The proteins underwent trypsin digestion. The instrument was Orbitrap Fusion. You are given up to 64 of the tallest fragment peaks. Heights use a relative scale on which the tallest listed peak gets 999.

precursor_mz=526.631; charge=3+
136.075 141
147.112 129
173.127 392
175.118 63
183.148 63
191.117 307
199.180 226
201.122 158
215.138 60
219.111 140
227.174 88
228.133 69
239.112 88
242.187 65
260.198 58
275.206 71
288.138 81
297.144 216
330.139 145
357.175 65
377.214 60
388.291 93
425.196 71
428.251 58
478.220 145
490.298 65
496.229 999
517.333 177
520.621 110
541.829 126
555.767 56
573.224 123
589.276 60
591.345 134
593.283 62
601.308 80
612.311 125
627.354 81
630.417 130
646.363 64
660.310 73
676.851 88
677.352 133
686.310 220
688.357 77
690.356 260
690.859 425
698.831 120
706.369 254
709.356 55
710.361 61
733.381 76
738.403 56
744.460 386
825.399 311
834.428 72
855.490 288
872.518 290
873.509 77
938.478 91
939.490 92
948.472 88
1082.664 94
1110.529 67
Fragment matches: {"147.112": "y1", "228.133": "internal-NI", "239.112": "b2", "242.187": "internal-LK", "275.206": "y2", "288.138": "b5-H2O²⁺", "297.144": "b5²⁺", "357.175": "internal-NIE", "388.291": "y3", "425.196": "b3", "428.251": "y7-NH3²⁺", "478.220": "b4-H2O", "496.229": "b4", "517.333": "y4", "520.621": "prec-H2O³⁺", "541.829": "y9²⁺", "593.283": "b5", "630.417": "y5", "688.357": "b6-H2O", "706.369": "b6", "744.460": "y6", "834.428": "b7", "855.490": "y7-NH3", "872.518": "y7", "948.472": "b8", "1082.664": "y9"}
Interpretation: HTWAPIQNIELKK
Probability correct: 0.99
Chemical formula: C73H116N20O19
Backbone bonds with an ion: 11 of 12
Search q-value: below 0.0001
From protein: Glycosyltransferase, group 2 family protein (CLOSTASPAR_01046, C0CVP3)
Taxon: [Clostridium] asparagiforme
Precursor neutral mass: 1576.871 Da
Residues whose order the peaks leave open: H1-T2